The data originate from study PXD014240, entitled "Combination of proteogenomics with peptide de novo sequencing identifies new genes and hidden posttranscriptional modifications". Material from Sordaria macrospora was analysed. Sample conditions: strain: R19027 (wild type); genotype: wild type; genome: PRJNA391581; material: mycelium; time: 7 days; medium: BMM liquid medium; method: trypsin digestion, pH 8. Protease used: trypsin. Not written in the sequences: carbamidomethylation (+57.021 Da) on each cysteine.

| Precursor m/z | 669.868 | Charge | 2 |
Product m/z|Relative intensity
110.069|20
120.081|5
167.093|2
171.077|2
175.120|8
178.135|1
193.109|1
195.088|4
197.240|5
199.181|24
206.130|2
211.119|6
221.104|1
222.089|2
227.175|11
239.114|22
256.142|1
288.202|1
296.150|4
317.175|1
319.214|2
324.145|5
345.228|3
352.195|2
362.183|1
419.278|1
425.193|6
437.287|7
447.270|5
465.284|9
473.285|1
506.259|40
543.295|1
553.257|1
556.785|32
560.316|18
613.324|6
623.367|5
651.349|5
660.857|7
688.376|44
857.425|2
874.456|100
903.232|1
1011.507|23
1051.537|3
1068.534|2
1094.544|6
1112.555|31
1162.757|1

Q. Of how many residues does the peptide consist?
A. 11 residues in total.

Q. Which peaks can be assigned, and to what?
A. immonium H = 110.069, y1+ = 175.120, a2+ = 199.181, internal-TH-CO = 211.119, internal-TH-H2O = 221.104, b2+ = 227.175, internal-TH = 239.114, y2+ = 288.202, internal-HW-CO = 296.150, b5-H2O++ = 317.175, internal-HW = 324.145, y3+ = 345.228, internal-THW = 425.193, a4+ = 437.287, b4-H2O+ = 447.270, b4+ = 465.284, y4+ = 473.285, y8++ = 506.259, y5-NH3+ = 543.295, internal-THWQ = 553.257, y9++ = 556.785, y5+ = 560.316, y10++ = 613.324, prec-H2O++ = 660.857, y6+ = 688.376, y7-NH3+ = 857.425, y7+ = 874.456, y8+ = 1011.507, b9+ = 1051.537, y9-H2O+ = 1094.544, y9+ = 1112.555

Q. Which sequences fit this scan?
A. LITHWQSQGLR
Confidence: 0.99
Lower-ranked matches: n/a

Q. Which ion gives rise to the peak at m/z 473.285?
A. The ion observed at m/z 473.285 is y4+. It represents the last 4 residues (QGLR), charge 1+.

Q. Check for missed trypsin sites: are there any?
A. No missed sites.

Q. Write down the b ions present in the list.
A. b2, b4 and b9.